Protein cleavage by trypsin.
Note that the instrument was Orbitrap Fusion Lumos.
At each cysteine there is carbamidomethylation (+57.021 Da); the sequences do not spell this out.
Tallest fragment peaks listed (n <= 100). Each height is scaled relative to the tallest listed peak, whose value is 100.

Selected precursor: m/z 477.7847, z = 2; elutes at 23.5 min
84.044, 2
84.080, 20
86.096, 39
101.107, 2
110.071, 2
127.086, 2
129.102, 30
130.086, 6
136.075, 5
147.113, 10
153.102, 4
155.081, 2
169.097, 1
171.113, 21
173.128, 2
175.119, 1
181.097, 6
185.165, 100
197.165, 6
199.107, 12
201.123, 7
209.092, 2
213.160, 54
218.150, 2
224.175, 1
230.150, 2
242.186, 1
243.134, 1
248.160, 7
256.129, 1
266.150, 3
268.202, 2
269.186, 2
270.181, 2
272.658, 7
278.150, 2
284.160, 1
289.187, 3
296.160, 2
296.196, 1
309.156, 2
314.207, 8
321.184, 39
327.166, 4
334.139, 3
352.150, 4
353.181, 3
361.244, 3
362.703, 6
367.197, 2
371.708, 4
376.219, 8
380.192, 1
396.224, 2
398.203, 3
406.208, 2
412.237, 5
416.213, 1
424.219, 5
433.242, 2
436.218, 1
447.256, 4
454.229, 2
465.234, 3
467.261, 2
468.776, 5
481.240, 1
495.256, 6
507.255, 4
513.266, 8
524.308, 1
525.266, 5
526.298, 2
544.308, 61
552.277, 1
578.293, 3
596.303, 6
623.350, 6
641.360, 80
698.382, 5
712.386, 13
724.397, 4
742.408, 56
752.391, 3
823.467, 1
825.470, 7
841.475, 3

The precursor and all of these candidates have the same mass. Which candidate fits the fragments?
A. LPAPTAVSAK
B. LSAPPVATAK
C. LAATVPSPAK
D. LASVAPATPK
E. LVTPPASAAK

(E)
b and y ions that find a matching peak: 3 for A, 4 for B, 3 for C, 2 for D and 14 for E.

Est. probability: 0.99
Peak identities:
y(1) 147.113
y(2) 218.150
y(3) 289.187
y(4) 376.219
y(5) 447.256
y(6) 544.308
y(6)++ 272.658
y(7) 641.360
y(7)++ 321.184
y(8) 742.408
y(8)++ 371.708
y(9) 841.475
b(2) 213.160
b(3) 314.207
y(1)-H2O 129.102
y(1)-NH3 130.086
y(2)-NH3 201.123
y(6)-H2O 526.298
y(7)-H2O 623.350
y(8)-H2O 724.397
y(8)-H2O++ 362.703
y(9)-H2O 823.467
y(9)-H2O++ 412.237
b(3)-H2O 296.196
a(2) 185.165
precursor-H2O++ 468.776
internal PA 169.097
internal TP-CO 171.113
internal TP-H2O 181.097
internal TP 199.107
internal PAS 256.129
internal PPA 266.150
internal TPP-H2O 278.150
internal TPP 296.160
internal PASA 327.166
internal PPAS 353.181
internal TPPA 367.197
internal PASAA 398.203
internal PPASA 424.219
internal PPASAA 495.256
imm(K-NH3) 84.080
imm(L/I) 86.096
imm(K) 101.107
Likely co-fragmented peptide: KISTYITK (2+), giving b(2) 242.186, y(2) 248.160, y(3) 361.244, y(4) 524.308, y(6) 712.386, y(7) 825.470